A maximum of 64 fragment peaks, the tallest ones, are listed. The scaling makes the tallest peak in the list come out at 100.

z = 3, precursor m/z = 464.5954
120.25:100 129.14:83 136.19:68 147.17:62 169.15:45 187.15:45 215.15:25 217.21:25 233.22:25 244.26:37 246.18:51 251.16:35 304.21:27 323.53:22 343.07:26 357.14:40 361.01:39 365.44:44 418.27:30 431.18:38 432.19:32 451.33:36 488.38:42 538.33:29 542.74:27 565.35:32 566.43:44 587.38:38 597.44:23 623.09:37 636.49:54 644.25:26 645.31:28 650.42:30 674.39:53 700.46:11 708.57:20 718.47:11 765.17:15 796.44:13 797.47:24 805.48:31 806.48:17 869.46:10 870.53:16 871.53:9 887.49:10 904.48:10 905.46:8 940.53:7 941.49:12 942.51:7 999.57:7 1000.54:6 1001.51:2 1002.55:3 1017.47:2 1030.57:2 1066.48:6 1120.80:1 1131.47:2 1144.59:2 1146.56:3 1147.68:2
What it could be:
* FLRQEMVIEVK	firm
Elemental formula: C63H106N16O17S
Theoretical neutral mass: 1390.7643 Da
Precursor error: +0.1 ppm
Share of listed intensity explained: 38%
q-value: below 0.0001
Protein: Rho guanine nucleotide exchange factor 17 (Arhgef17, Q80U35)
Taxon: Mus musculus
Neutral mass: 1390.764 Da
Order taken from the database: R3-E5
Fragment ions: 147.17 y1; 246.18 y2; 488.38 y4; 587.38 y5; 718.47 y6; 566.43 y9++; 623.09 y10++; 674.39 b5; 805.48 b6; 904.48 b7; 1017.47 b8; 1146.56 b9; 129.14 y1-H2O; 700.46 y6-H2O; 887.49 b7-NH3; 999.57 b8-H2O; 233.22 a2; 120.25 imm. F; 806.48 b6 M+1; 1147.68 b9 M+1

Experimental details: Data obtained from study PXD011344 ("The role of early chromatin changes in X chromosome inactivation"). The sample is from Mus musculus. Sample conditions: strain: TX1072 female embryonic stem cell line or derived clone; material: embryonic stem cell nuclear extract; extract: anti-FLAG immunoprecipitation, on-bead digest. Peptides were generated by digestion with trypsin. Fragmentation by HCD; spectra measured on Orbitrap Fusion. The fragment scans are low resolution (about ±0.5 m/z).